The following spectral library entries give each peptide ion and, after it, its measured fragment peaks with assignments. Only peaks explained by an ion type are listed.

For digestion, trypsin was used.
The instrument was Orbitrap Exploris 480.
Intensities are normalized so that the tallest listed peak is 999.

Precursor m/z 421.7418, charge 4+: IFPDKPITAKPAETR
BEGIN PEAKS
120.081=517 [imm F]
175.119=139 [y1]
183.149=56 [int PI-CO]
185.092=40 [int PD-CO]
200.140=34 [int AK]
211.144=37 [int PI]
213.087=58 [int PD]
233.165=244 [a2]
244.130=41 [int DK]
261.160=62 [b2]
276.167=116 [y2]
341.182=84 [b6-NH3++]
383.229=40 [int PITA]
405.211=43 [y3]
476.244=93 [y4]
511.321=34 [int PITAK]
556.272=22 [y5-NH3]
573.299=999 [y5]
701.394=113 [y6]
712.400=29 [y13++]
772.433=66 [y7]
873.479=222 [y8]
986.563=82 [y9]
1065.604=36 [y10-H2O]
1083.617=394 [y10]
1211.708=122 [y11]
1326.734=113 [y12]
1423.790=244 [y13]
END PEAKS
Estimated confidence: confident, 99%

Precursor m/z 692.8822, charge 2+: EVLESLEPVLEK
BEGIN PEAKS
129.102=347 [y1-H2O]
147.113=394 [y1]
201.123=734 [a2]
229.119=457 [b2]
389.240=185 [y3]
585.361=738 [y5]
696.392=160 [y6-H2O]
714.402=236 [y6]
827.490=253 [y7]
914.519=999 [y8]
1025.554=219 [y9-H2O]
1043.562=593 [y9]
1156.648=516 [y10]
END PEAKS
Estimated confidence: confident, 99%

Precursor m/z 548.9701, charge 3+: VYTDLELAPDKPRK
BEGIN PEAKS
129.102=25 [y1-H2O]
136.076=512 [imm Y]
189.087=12 [int TD-CO]
201.123=28 [int DL-CO]
213.087=13 [int PD]
215.139=17 [int LE-CO]
217.082=61 [int TD]
229.118=41 [int DL]
235.144=397 [a2]
237.123=19 [int YT-CO]
243.134=66 [int LE]
263.139=98 [b2]
265.119=20 [int YT]
312.155=11 [int TDL-H2O]
330.166=79 [int TDL]
341.181=15 [int PDK]
356.218=22 [int LEL]
358.161=57 [int DLE]
362.135=22 [int YTD-H2O]
380.144=42 [int YTD]
400.266=110 [y3]
459.208=131 [int TDLE]
471.244=20 [int DLEL]
493.229=11 [int YTDL]
528.361=264 [y4]
643.388=49 [y5]
682.880=17 [y12-H2O++]
703.329=16 [b6-H2O]
722.432=20 [y6-H2O]
723.413=32 [y6-NH3]
740.440=999 [y6]
811.477=501 [y7]
816.411=16 [b7-H2O]
924.561=378 [y8]
1035.593=39 [y9-H2O]
1053.604=283 [y9]
1166.681=226 [y10]
1281.713=159 [y11]
1382.762=435 [y12]
1527.810=118 [y13-H2O]
1545.825=182 [y13]
END PEAKS
Estimated confidence: confident, 99%